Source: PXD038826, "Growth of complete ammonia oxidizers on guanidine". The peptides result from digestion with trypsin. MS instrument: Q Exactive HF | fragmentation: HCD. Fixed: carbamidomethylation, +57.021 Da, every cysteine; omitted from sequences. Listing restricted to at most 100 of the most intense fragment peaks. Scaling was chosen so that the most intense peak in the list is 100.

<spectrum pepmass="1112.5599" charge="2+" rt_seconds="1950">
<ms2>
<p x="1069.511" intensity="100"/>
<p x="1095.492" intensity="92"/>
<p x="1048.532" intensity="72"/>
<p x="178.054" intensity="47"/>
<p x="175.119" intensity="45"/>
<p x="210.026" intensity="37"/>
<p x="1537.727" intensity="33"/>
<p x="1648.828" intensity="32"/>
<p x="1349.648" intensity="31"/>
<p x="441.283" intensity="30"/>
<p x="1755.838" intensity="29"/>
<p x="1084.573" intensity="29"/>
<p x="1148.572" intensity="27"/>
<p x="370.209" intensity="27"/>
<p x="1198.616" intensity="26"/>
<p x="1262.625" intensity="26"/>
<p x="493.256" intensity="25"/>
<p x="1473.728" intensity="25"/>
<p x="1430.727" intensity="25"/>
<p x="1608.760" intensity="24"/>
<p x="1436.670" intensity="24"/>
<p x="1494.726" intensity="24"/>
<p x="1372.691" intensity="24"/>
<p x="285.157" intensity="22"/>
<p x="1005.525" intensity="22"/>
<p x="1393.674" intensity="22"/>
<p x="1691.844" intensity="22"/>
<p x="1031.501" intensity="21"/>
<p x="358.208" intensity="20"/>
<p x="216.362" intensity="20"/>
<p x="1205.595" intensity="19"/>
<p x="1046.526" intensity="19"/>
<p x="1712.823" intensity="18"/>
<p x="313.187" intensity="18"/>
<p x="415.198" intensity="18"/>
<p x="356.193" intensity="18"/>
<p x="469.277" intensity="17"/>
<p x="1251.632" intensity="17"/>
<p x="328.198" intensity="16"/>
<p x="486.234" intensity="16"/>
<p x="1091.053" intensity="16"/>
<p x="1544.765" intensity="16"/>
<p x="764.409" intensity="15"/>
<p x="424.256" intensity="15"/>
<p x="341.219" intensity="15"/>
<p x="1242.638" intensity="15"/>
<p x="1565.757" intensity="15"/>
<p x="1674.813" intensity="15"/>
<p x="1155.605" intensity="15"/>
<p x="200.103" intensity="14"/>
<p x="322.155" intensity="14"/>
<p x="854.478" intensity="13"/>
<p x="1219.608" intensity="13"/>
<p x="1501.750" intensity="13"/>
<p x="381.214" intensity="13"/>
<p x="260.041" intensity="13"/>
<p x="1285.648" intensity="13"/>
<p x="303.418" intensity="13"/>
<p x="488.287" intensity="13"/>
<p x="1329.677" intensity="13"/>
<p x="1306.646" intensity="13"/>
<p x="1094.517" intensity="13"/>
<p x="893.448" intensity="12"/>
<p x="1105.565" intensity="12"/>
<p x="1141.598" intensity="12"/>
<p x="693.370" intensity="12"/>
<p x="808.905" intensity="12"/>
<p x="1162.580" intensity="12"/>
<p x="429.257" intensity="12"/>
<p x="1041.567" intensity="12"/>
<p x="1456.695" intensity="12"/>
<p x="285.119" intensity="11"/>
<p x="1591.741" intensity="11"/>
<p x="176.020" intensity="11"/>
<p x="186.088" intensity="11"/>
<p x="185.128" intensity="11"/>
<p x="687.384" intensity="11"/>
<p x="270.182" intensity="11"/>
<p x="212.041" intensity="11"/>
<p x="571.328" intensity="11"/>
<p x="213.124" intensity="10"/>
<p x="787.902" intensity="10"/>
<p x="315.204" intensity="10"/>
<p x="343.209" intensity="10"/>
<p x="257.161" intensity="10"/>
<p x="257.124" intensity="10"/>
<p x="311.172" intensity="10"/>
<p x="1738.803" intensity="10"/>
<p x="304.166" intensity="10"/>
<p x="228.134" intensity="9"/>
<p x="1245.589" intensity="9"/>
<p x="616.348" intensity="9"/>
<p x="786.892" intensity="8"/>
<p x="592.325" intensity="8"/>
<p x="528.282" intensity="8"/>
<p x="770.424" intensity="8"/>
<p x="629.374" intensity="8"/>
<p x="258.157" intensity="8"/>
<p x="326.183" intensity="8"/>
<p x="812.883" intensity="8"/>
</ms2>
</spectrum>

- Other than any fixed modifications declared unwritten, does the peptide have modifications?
  Yep: carbamylation on K20 and oxidation on M21.

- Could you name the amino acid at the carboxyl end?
  Arginine, symbol R.

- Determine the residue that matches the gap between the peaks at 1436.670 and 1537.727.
  The gap equals 101.057 and corresponds to threonine (T), which has a residue mass of 101.048.

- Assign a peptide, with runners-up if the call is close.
  LAQGVFATSSGGPGTEATVK(+43.01)M(+15.99)R
Certainty: high
Could also be: -

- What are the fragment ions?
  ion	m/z
y1	175.119
y2	322.155
y3	493.256
y4	592.325
y5	693.370
y6	764.409
y7	893.448
y10	1148.572
y11	1205.595
y12	1262.625
y13	1349.648
y14	1436.670
y15	1537.727
y16	1608.760
y17	1755.838
b2	185.128
b3	313.187
b4	370.209
b5	469.277
b6	616.348
b7	687.384
y2-CH4SO	258.157
y3-CH4SO	429.257
y5-CH4SO	629.374
y10-CH4SO	1084.573
y11-CH4SO	1141.598
y12-CH4SO	1198.616
y12-NH3	1245.589
y13-CH4SO	1285.648
y14-CH4SO	1372.691
y15-CH4SO	1473.728
y16-CH4SO	1544.765
y16-NH3	1591.741
y17-CH4SO	1691.844
y17-NH3	1738.803
b8-H2O	770.424
a5	441.283
internal AQG	257.124
internal QGV	285.157
internal GVF	304.166
internal AQGV	356.193

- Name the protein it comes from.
  Putative Vitamin B12 transporter BtuB (NITINOP_2550, A0A0S4L0I7), residues 85 to 106.